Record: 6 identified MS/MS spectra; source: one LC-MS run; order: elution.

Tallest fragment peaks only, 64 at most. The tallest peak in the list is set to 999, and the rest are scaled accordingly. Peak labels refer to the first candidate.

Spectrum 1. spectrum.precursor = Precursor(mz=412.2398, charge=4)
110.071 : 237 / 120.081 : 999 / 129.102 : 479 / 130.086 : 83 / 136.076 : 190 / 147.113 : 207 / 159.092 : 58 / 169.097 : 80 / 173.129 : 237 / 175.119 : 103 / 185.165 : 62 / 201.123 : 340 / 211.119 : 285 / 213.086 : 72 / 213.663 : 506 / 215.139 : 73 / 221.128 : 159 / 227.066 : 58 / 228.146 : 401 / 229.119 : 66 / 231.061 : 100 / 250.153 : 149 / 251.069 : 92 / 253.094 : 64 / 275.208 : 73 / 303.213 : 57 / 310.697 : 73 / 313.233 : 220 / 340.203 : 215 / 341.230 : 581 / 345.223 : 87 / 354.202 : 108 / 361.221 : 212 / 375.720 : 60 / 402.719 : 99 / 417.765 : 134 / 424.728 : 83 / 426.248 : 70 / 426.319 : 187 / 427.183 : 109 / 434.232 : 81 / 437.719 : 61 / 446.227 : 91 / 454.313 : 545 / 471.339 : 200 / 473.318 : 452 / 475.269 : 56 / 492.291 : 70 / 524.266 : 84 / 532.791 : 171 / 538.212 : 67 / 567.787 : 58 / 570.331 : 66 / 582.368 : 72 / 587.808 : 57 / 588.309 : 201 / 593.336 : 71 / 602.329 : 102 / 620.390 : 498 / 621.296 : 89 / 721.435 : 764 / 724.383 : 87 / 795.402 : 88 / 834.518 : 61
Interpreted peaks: 147.113 is y1, 303.213 is y2, 473.318 is y4, 620.390 is y5, 310.697 is y5(2+), 721.435 is y6, 361.221 is y6(2+), 834.518 is y7, 417.765 is y7(2+), 532.791 is y9(2+), 228.146 is b2, 341.230 is b3, 454.313 is b4, 582.368 is b5, 129.102 is y1-H2O, 130.086 is y1-NH3, 587.808 is y10-H2O(2+), 588.309 is y10-NH3(2+), 211.119 is b2-NH3, 795.402 is b7-NH3, 313.233 is a3, 426.319 is a4, 201.123 is internal DI-CO, 215.139 is internal IT, 229.119 is internal DI, 231.061 is internal DD, 120.081 is imm(F)
Rank 1: ARLLQDDITFGLRK
How sure: almost certain
Other possibilities: none in contention

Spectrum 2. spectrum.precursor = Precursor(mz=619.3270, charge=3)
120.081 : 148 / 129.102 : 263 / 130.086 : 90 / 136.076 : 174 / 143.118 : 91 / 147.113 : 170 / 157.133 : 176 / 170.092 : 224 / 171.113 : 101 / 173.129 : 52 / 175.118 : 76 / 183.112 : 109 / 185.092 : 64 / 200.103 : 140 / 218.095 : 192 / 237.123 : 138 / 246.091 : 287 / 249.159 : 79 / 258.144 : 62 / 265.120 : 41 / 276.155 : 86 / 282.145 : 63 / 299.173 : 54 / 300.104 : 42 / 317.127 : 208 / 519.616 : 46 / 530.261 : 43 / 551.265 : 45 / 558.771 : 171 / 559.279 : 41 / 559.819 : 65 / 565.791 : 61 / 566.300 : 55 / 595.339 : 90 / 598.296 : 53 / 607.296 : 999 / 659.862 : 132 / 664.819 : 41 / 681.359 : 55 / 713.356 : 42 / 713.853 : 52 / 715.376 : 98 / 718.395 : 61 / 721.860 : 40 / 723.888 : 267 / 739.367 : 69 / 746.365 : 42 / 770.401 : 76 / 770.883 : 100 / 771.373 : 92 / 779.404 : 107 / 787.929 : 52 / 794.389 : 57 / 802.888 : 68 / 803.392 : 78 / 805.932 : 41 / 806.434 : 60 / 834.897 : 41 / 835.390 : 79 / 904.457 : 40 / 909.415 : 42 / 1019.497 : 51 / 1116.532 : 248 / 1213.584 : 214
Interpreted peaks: 147.113 is y1, 276.155 is y2, 559.819 is y9(2+), 595.339 is y10(2+), 659.862 is y11(2+), 723.888 is y12(2+), 282.145 is b3, 129.102 is y1-H2O, 130.086 is y1-NH3, 258.144 is y2-H2O, 715.376 is y12-NH3(2+), 779.404 is y13-NH3(2+), 265.120 is b3-NH3, 183.112 is a2, 299.173 is internal VAQ, 120.081 is imm(F)
Rank 1: (pyro)-QVAQQEAQRAQFLVEK
How sure: highly likely
Other possibilities: none in contention
Probable co-eluting peptide: NMAVLDPPDADHLYSAK, 3+, precursor 619.63. Ions: 246.091 is b2, 317.127 is b3, 904.457 is y8, 1116.532 is y10, 1213.584 is y11

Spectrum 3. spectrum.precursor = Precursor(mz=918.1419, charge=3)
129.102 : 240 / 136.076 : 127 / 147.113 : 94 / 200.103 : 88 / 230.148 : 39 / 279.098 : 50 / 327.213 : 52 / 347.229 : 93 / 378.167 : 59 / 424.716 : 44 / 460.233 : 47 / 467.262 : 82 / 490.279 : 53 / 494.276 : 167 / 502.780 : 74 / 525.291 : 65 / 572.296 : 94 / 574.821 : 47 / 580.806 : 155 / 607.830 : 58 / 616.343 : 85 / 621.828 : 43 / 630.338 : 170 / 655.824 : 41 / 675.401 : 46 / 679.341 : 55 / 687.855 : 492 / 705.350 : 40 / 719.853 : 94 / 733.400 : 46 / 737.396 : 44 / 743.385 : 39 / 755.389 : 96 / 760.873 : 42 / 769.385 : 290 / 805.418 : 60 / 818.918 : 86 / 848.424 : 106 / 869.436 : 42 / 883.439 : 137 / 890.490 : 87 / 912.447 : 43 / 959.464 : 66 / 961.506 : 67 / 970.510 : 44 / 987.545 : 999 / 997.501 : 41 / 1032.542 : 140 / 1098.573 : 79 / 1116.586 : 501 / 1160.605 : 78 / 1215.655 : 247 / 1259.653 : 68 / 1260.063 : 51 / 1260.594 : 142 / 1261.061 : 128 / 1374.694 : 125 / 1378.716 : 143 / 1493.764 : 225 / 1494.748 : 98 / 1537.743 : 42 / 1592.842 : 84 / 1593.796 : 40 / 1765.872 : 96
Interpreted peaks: 147.113 is y1, 347.229 is y3, 675.401 is y6, 890.490 is y8, 987.545 is y9, 494.276 is y9(2+), 1116.586 is y10, 1215.655 is y11, 1378.716 is y12, 327.213 is b3, 490.279 is b4, 733.400 is b6, 848.424 is b7, 424.716 is b7(2+), 961.506 is b8, 1032.542 is b9, 1160.605 is b10, 580.806 is b10(2+), 630.338 is b11(2+), 1374.694 is b12, 687.855 is b12(2+), 1537.743 is b13, 769.385 is b13(2+), 818.918 is b14(2+), 1765.872 is b15, 883.439 is b15(2+), 129.102 is y1-H2O, 970.510 is y9-NH3, 1098.573 is y10-H2O, 572.296 is b10-NH3(2+), 621.828 is b11-NH3(2+), 679.341 is b12-NH3(2+), 760.873 is b13-NH3(2+), 200.103 is internal AQ, 279.098 is internal DY, 378.167 is internal VDY, 136.076 is imm(Y)
Rank 1: RGIYKDDIAQVDYVEPSQNTISLK
How sure: almost certain
Other possibilities: none in contention

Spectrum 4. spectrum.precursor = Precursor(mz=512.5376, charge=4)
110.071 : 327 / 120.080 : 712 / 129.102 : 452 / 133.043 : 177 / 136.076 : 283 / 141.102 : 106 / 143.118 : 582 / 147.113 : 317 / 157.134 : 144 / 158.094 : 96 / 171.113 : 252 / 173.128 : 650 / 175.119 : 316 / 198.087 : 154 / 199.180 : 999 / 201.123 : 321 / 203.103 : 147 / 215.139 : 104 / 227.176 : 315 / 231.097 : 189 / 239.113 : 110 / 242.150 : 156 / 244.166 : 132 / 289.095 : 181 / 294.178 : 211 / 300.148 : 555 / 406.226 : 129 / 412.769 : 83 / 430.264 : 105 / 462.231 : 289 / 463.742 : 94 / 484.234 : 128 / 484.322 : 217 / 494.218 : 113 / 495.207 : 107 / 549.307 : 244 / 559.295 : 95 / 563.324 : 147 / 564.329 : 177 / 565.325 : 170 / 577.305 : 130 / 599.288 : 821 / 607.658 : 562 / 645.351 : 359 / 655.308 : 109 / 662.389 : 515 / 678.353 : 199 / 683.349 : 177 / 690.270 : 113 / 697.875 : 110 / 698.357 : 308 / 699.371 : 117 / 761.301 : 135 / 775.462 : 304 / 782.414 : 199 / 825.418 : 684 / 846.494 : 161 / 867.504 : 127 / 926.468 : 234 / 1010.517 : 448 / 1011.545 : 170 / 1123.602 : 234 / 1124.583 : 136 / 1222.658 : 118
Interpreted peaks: 175.119 is y1, 462.231 is y4, 599.288 is y5, 300.148 is y5(2+), 698.357 is y6, 406.226 is y7(2+), 926.468 is y8, 463.742 is y8(2+), 607.658 is y17(3+), 645.351 is y18(3+), 227.176 is b2, 158.094 is y1-NH3, 199.180 is a2, 110.071 is imm(H)
Rank 1: LLEAARPSAVLDLVHSAER
How sure: highly likely
Other possibilities: none in contention

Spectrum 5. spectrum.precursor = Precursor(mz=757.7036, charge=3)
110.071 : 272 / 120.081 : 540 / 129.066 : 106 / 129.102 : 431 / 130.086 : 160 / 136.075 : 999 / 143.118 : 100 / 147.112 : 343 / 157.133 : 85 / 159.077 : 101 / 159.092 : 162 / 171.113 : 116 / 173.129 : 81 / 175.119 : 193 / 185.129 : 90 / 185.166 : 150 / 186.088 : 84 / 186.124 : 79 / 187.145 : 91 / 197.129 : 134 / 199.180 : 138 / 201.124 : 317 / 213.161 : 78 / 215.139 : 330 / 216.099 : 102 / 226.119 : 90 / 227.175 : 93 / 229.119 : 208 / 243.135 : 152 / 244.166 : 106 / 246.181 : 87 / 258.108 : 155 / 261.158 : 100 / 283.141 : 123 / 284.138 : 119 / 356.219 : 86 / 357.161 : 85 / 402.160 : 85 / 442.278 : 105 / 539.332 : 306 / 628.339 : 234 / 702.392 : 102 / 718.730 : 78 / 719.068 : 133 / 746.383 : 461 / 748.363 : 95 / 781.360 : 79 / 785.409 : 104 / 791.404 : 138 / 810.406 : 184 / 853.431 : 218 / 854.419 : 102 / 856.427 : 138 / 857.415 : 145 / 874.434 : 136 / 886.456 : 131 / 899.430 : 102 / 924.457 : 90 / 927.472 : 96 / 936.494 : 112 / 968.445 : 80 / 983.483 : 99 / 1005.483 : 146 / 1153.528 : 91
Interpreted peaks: 147.112 is y1, 746.383 is y6, 874.434 is y7, 1005.483 is y8, 227.175 is b2, 983.483 is b9, 129.102 is y1-H2O, 130.086 is y1-NH3, 856.427 is y7-H2O, 857.415 is y7-NH3, 199.180 is a2, 159.092 is imm(W)
Rank 1: LLPMQVDGEPWMQPQC(cam)TIK
How sure: highly likely
Other possibilities: none in contention

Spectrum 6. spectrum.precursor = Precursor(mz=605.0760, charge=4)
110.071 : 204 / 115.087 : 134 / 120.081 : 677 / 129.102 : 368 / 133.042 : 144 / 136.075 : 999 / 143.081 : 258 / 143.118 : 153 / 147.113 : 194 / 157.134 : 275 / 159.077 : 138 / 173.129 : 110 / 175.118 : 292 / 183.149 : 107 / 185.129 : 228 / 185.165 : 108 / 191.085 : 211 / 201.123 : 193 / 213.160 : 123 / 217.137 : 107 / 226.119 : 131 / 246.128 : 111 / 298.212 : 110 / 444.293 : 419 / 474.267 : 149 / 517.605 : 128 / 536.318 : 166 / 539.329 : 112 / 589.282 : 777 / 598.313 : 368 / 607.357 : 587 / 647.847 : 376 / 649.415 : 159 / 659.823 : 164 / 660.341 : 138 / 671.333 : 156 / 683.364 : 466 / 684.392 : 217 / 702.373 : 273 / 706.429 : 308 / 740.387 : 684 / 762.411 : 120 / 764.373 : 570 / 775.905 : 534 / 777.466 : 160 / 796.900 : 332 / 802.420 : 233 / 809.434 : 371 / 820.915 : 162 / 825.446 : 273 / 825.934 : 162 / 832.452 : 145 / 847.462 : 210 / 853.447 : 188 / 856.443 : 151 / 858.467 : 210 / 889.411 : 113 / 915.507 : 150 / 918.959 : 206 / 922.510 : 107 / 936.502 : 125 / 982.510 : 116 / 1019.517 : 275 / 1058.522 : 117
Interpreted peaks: 175.118 is y1, 444.293 is y4, 607.357 is y5, 706.429 is y6, 777.466 is y7, 889.411 is b8, 671.333 is b12(2+), 764.373 is b14(2+), 820.915 is b15(2+), 856.443 is b16(2+), 120.081 is imm(F), 136.075 is imm(Y)
Rank 1: DRPFMGGQKPNLADLAVYGVLR
How sure: highly likely
Other possibilities: none in contention

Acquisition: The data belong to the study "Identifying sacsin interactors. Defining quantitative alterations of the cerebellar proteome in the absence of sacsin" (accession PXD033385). Species in the dataset: Homo sapiens and Mus musculus. Sample details: strain: C57BL/6; material: cerebellum; genotype: wild type; extract: whole tissue lysate (8 M urea); method: Orbitrap Exploris 480. The digestion used trypsin. The technique used to fragment the peptides was HCD.